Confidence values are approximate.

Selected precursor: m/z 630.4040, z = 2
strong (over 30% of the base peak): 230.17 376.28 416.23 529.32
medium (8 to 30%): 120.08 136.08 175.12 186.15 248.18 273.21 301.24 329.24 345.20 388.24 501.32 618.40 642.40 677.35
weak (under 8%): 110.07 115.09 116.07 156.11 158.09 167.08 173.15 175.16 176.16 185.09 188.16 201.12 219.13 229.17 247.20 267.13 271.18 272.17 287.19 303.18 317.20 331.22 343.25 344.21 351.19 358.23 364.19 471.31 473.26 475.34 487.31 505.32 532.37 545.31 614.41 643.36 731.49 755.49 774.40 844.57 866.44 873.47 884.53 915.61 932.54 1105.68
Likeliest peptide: [TMT6plex]-DALILEK[TMT6plex] (low, 50%); or [TMT6plex]-DAILLEK[TMT6plex] (low, 50%)
Neutral mass: 1258.793 Da
Matched peaks (top candidate): 230.17: cleaved tag | 317.20: a1 | 345.20: b1 | 376.28: y1 | 388.24: a2 | 416.23: b2 | 487.31: y2-18 | 501.32: a3 | 505.32: y2 | 529.32: b3 | 614.41: a4 | 618.40: y3 | 642.40: b4 | 731.49: y4 | 755.49: b5 | 844.57: y5 | 884.53: b6 | 915.61: y6

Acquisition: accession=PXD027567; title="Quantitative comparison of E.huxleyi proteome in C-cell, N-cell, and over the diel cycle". Sample organism: Emiliania huxleyi. Enzyme: trypsin. Run on Q Exactive HF, fragmented with HCD.